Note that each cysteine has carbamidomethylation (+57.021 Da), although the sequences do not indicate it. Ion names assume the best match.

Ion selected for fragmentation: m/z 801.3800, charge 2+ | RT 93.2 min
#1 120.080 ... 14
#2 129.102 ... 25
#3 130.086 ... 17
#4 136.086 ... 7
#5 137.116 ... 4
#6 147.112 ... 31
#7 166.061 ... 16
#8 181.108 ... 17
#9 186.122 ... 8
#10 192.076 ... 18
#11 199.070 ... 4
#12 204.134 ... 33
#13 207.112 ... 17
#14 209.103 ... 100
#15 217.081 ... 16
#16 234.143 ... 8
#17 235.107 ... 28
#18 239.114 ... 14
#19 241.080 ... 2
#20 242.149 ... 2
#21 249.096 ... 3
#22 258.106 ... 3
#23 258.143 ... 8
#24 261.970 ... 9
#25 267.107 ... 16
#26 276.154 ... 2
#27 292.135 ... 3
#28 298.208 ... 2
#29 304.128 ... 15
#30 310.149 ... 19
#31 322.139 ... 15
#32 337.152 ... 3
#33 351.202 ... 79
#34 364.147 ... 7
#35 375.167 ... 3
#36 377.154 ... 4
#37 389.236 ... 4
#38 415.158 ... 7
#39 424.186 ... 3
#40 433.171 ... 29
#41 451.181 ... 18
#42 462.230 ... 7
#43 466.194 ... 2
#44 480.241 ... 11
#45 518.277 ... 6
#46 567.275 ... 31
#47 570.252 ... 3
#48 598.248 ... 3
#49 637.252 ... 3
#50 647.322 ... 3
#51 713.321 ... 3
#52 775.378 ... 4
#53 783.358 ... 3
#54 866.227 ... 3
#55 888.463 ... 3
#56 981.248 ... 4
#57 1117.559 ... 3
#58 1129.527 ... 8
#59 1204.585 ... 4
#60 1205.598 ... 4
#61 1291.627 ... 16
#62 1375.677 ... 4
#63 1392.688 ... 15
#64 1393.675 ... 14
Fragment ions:
147.112,y1 +K
276.154,y2 +E
389.236,y3 +L
518.277,y4 +E
647.322,y5 +E
775.378,y6 +Q
888.463,y7 +L
1117.559,y9 +TQ
1204.585,y10 +S
1291.627,y11 +S
1392.688,y12 +T
209.103,b2 +AH
310.149,b3 +T
713.321,b7
129.102,y1-18
130.086,y1-17
258.143,y2-18
292.135,b3-18
466.194,b5-18
181.108,a2
1205.598,y10 iso1
Peptide matches:
- AHTSSTQLQEELEK isolated at M+1 0.90
Modifications: none
Chemical formula: C66H109N19O27
Bond coverage: 11 of 13
Precursor neutral mass: 1600.745 Da (M+1 peak)
Order taken from the database: A1-H2, T6-Q7

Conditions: The sample was taken from Homo sapiens. Recorded for this sample: material: eutopic endometrial stromal cells; clinical group: control (no endometriosis); method: SILAC spike-in standard, Q Exactive LC-MS/MS. The proteins had been digested by trypsin. Fragmentation = HCD.